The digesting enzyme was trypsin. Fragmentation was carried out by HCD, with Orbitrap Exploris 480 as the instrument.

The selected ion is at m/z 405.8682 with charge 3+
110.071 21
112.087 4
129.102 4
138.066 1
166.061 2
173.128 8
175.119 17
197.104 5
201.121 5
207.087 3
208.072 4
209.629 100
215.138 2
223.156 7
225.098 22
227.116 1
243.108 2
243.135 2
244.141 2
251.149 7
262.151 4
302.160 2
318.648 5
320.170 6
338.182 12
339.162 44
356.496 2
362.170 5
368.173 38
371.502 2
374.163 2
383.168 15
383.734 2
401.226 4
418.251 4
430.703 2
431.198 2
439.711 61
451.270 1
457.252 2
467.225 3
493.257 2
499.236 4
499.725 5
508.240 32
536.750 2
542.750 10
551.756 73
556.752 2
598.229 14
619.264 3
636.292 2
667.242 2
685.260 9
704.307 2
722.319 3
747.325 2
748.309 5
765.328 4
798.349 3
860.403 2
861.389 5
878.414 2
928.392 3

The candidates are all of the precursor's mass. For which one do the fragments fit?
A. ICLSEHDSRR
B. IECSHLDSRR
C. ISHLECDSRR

C fits best.

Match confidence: near certain, 99%
Peak labels: imm. H = 110.071 | imm. R-NH3 = 112.087 | a2 = 173.128 | y1 = 175.119 | int SH-CO = 197.104 | b2 = 201.121 | int SH-H2O = 207.087 | y3++ = 209.629 | int LE-CO = 215.138 | int HL-CO = 223.156 | int SH = 225.098 | int LE = 243.135 | int SR = 244.141 | int HL = 251.149 | y5++ = 318.648 | b3-H2O = 320.170 | b3 = 338.182 | y8+++ = 339.162 | y9+++ = 368.173 | y6-H2O++ = 374.163 | y6++ = 383.168 | y3-NH3 = 401.226 | y3 = 418.251 | y7-H2O++ = 430.703 | y7-NH3++ = 431.198 | y7++ = 439.711 | b4 = 451.270 | int SHLE = 467.225 | y8-H2O++ = 499.236 | y8-NH3++ = 499.725 | y8++ = 508.240 | y9-H2O++ = 542.750 | y9++ = 551.756 | y5-NH3 = 619.264 | y5 = 636.292 | y6-H2O = 747.325 | y6-NH3 = 748.309 | y6 = 765.328 | b7 = 798.349 | y7-H2O = 860.403 | y7-NH3 = 861.389 | y7 = 878.414